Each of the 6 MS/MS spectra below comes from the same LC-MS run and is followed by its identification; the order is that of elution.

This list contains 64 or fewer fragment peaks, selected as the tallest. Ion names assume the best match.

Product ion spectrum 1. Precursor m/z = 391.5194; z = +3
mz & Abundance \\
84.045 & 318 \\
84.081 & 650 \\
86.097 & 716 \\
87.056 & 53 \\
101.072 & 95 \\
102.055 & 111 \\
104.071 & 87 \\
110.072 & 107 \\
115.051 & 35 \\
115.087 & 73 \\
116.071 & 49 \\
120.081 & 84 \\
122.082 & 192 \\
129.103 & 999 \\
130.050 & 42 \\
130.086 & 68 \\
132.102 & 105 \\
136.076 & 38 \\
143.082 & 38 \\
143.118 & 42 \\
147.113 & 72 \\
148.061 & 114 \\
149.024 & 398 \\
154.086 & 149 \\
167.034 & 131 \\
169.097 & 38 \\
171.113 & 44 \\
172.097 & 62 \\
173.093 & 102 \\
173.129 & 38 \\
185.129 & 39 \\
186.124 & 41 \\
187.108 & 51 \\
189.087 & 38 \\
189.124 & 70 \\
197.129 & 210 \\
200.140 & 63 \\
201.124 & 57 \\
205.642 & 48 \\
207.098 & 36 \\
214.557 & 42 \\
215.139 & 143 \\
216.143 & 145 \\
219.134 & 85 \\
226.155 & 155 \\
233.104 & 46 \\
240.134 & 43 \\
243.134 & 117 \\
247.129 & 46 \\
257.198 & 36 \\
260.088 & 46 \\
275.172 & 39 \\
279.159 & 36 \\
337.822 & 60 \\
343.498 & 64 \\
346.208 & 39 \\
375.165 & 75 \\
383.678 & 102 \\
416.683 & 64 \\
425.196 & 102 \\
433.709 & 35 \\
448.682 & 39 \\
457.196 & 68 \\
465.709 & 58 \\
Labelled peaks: 132.102 -> y1 | 383.678 -> b6^2+ | 457.196 -> b7^2+ | 243.134 -> y2-17 | 240.134 -> b2-18 | 375.165 -> b6-17^2+ | 448.682 -> b7-17^2+ | 84.045 -> E-18 immonium | 84.081 -> K-17 immonium | 86.097 -> L/I immonium | 87.056 -> N immonium | 101.072 -> Q immonium | 102.055 -> E immonium | 110.072 -> H immonium
Leading candidate: KEHEQNM(ox)QL
Posterior probability: 90%
Molecular formula: C47H77N15O18S
Intensity explained: 35%
Measured neutral mass: 1171.536 Da

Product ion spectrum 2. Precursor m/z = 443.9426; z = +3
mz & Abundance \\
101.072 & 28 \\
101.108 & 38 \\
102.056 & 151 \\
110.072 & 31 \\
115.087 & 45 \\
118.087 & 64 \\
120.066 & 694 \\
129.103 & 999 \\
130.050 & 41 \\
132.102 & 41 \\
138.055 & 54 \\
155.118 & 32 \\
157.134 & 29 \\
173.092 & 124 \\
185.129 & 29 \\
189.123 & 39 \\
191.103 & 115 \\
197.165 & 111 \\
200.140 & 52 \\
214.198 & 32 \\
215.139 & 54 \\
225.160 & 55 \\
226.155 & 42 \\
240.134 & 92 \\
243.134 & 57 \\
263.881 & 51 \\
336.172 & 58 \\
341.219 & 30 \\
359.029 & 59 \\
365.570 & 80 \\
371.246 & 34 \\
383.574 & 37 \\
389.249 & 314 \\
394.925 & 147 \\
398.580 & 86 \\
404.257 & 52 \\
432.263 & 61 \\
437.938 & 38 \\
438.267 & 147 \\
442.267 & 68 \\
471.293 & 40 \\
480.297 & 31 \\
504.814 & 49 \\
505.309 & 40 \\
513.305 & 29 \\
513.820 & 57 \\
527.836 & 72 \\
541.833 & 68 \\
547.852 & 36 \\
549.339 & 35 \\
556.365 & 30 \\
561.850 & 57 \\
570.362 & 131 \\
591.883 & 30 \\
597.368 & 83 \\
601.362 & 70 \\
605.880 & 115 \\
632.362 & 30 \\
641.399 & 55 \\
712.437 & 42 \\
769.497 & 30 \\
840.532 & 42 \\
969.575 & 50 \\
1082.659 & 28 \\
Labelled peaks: 120.066 -> y1 | 191.103 -> y2 | 632.362 -> y6 | 480.297 -> y9^2+ | 601.362 -> y11^2+ | 570.362 -> b5 | 769.497 -> b7 | 513.820 -> b9^2+ | 605.880 -> b11^2+ | 102.056 -> y1-18 | 173.092 -> y2-18 | 471.293 -> y9-18^2+ | 225.160 -> b2-17 | 341.219 -> b6-17^2+ | 504.814 -> b9-18^2+ | 505.309 -> b9-17^2+ | 561.850 -> b10-17^2+ | 597.368 -> b11-17^2+ | 101.108 -> a1 | 437.938 -> precursor-18^3+ | 438.267 -> precursor-17^3+ | 442.267 -> internal LEKA
Leading candidate: KLEKAKAKELAT
Posterior probability: 99%
Molecular formula: C59H108N16O18
Intensity explained: 39%
Measured neutral mass: 1328.806 Da

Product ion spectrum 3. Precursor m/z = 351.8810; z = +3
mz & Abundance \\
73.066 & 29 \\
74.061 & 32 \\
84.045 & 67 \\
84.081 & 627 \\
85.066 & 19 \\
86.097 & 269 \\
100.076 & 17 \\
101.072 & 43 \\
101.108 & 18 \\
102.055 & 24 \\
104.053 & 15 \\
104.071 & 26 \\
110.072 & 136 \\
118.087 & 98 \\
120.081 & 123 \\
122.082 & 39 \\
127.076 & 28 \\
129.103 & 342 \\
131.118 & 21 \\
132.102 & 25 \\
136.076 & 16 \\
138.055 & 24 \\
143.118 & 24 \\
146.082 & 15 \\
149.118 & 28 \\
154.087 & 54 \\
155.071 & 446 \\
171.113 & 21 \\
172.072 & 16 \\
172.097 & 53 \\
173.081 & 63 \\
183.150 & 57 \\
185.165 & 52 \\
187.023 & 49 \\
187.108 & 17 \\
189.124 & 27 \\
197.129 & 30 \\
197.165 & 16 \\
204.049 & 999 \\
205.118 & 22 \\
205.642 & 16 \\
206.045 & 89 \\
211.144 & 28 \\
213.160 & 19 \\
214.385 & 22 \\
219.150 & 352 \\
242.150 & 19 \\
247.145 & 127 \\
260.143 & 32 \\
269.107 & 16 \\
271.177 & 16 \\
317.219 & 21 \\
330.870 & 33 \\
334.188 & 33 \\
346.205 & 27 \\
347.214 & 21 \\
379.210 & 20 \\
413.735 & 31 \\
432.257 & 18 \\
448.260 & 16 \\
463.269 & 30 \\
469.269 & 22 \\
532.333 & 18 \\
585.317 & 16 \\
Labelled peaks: 118.087 -> y1 | 189.124 -> y2 | 317.219 -> y3 | 448.260 -> y4 | 585.317 -> y5 | 413.735 -> y7^2+ | 463.269 -> y8^2+ | 100.076 -> y1-18 | 171.113 -> y2-18 | 211.144 -> b2-17 | 101.108 -> a1 | 346.205 -> precursor-17^3+ | 84.045 -> Q-17 immonium | 84.081 -> K-17 immonium | 86.097 -> L/I immonium | 101.072 -> Q immonium | 104.053 -> M immonium | 110.072 -> H immonium
Leading candidate: KVLQHMKAV
Posterior probability: 90%
Molecular formula: C47H84N14O11S
Intensity explained: 30%
Measured neutral mass: 1052.621 Da

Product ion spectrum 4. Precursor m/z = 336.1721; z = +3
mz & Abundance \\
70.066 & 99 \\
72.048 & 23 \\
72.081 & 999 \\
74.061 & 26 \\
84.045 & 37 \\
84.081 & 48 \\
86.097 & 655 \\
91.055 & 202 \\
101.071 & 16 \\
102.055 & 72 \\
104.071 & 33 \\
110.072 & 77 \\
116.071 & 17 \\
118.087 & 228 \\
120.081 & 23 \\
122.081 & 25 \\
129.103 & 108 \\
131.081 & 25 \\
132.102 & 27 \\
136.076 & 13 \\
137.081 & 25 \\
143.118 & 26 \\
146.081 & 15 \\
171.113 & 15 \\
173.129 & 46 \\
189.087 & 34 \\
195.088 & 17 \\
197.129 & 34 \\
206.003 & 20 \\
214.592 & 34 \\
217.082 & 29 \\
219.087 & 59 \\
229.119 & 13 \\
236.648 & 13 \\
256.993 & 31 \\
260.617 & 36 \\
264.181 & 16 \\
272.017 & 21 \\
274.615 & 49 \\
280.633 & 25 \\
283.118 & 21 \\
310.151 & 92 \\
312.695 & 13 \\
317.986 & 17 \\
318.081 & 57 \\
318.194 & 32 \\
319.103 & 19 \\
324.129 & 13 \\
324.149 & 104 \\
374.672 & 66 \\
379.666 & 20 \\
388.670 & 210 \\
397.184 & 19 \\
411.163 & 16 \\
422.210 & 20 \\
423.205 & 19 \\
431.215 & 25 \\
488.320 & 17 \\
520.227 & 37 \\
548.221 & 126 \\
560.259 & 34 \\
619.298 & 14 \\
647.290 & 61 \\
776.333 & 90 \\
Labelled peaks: 118.087 -> y1 | 217.082 -> b2 | 411.163 -> b4 | 548.221 -> b5 | 274.615 -> b5^2+ | 647.290 -> b6 | 324.149 -> b6^2+ | 776.333 -> b7 | 388.670 -> b7^2+ | 379.666 -> b7-18^2+ | 189.087 -> a2 | 520.227 -> a5 | 619.298 -> a6 | 195.088 -> internal HG | 229.119 -> internal VE | 324.129 -> internal EHG | 431.215 -> internal HGHV | 72.081 -> V immonium | 84.045 -> E-18 immonium | 86.097 -> L/I immonium | 102.055 -> E immonium | 110.072 -> H immonium
Leading candidate: SEHGHVEIV
Posterior probability: 99%
Molecular formula: C43H67N13O15
Intensity explained: 66%
Measured neutral mass: 1005.494 Da

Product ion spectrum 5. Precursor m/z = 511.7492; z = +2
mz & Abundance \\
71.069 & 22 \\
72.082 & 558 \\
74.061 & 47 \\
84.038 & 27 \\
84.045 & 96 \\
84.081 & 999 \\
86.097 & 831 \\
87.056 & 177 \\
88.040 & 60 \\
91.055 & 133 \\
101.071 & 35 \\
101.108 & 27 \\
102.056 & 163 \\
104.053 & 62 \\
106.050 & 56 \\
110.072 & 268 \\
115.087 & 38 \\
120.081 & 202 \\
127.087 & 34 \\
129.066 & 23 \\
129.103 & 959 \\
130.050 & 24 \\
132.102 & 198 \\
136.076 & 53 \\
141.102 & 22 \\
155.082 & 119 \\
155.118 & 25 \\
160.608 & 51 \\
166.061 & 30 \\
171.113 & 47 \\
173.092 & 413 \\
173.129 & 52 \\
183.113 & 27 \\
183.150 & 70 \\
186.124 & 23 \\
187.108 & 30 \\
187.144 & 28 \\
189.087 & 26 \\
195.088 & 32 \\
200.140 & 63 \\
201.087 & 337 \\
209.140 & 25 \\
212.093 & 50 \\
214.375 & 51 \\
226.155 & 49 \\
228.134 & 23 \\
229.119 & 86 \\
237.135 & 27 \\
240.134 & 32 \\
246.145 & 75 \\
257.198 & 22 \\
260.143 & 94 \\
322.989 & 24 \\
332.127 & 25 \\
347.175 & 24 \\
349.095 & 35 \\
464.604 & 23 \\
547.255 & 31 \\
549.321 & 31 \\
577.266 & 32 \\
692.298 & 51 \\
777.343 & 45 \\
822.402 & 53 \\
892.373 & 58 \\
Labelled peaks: 132.102 -> y1 | 246.145 -> y2 | 822.402 -> y7 | 201.087 -> b2 | 332.127 -> b3 | 547.255 -> b5 | 777.343 -> b7 | 228.134 -> y2-18 | 229.119 -> y2-17 | 173.092 -> a2 | 347.175 -> internal MKS | 74.061 -> T immonium | 84.045 -> E-18 immonium | 84.081 -> K-17 immonium | 86.097 -> L/I immonium | 87.056 -> N immonium | 101.108 -> K immonium | 102.056 -> E immonium | 104.053 -> M immonium
Leading candidate: AEMKSTENL
Posterior probability: 98%
Molecular formula: C41H71N11O17S
Intensity explained: 50%
Measured neutral mass: 1021.484 Da

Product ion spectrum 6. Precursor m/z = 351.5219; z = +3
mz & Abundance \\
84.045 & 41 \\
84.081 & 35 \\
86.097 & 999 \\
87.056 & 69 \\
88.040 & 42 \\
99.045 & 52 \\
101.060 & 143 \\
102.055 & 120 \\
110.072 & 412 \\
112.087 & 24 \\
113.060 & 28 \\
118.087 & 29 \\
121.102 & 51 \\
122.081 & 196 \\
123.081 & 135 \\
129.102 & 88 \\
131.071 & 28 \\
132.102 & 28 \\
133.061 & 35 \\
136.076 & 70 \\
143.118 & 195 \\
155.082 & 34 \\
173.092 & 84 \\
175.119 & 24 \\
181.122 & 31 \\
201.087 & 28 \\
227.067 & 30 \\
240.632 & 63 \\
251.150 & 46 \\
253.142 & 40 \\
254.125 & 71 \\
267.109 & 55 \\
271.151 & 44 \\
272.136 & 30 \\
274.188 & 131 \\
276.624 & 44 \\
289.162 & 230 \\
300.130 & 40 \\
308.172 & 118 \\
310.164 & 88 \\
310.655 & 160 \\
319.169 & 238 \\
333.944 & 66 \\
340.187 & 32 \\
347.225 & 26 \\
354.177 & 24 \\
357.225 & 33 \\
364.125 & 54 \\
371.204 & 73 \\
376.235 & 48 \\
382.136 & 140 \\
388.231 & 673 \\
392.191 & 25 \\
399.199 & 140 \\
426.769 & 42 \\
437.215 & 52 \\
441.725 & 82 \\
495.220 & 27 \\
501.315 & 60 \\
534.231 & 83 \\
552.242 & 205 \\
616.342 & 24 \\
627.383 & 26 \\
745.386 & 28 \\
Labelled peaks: 118.087 -> y1 | 274.188 -> y2 | 388.231 -> y3 | 501.315 -> y4 | 616.342 -> y5 | 745.386 -> y6 | 441.725 -> y7^2+ | 308.172 -> b3 | 437.215 -> b4 | 552.242 -> b5 | 276.624 -> b5^2+ | 371.204 -> y3-17 | 534.231 -> b5-18 | 143.118 -> a2 | 251.150 -> internal LH | 267.109 -> internal HE | 271.151 -> internal NR | 364.125 -> internal HED-18 | 382.136 -> internal HED | 495.220 -> internal LHED | 84.045 -> E-18 immonium | 86.097 -> L/I immonium | 87.056 -> N immonium | 88.040 -> D immonium | 102.055 -> E immonium | 110.072 -> H immonium | 112.087 -> R-17 immonium
Leading candidate: GLHEDLNRV
Posterior probability: 99%
Molecular formula: C44H73N15O15
Intensity explained: 60%
Measured neutral mass: 1051.544 Da

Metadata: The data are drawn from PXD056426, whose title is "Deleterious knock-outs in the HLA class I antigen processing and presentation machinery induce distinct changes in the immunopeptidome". The sample originates from Homo sapiens. Recorded for this sample: strain: HAP1; material: cultured cells; extract: HLA class I immunopeptides (W6/32 immunoprecipitation). The peptides were measured without protease digestion. Instrument: Q Exactive HF, HCD.